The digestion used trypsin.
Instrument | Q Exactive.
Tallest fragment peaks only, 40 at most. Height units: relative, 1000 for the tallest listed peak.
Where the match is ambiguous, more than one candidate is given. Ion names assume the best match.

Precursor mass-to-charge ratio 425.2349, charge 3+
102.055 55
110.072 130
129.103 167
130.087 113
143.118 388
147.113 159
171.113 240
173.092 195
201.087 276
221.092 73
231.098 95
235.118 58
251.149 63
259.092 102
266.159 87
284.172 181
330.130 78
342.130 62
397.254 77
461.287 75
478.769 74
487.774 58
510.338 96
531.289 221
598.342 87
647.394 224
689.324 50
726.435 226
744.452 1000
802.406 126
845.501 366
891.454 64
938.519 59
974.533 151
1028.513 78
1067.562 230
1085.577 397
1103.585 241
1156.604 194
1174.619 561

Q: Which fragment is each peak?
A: 147.113 y1 +K; 284.172 y2 +H; 397.254 y3 +I; 510.338 y4 +L; 647.394 y5 +H; 744.452 y6 +P; 845.501 y7 +T; 974.533 y8 +E; 487.774 y8++; 1103.585 y9 +E; 1174.619 y10 +A; 171.113 b2 +VA; 129.103 y1-H2O; 130.087 y1-NH3; 266.159 y2-H2O; 478.769 y8-H2O++; 1085.577 y9-H2O; 1156.604 y10-H2O; 143.118 a2; 173.092 int AE-CO; 201.087 int AE; 231.098 int ET; 235.118 int PH; 251.149 int HL; 259.092 int EE; 330.130 int AEE; 461.287 int PHLI; 598.342 int PHLIH; 102.055 imm E; 110.072 imm H

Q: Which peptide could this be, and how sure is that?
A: VAEETPHLIHK [99%]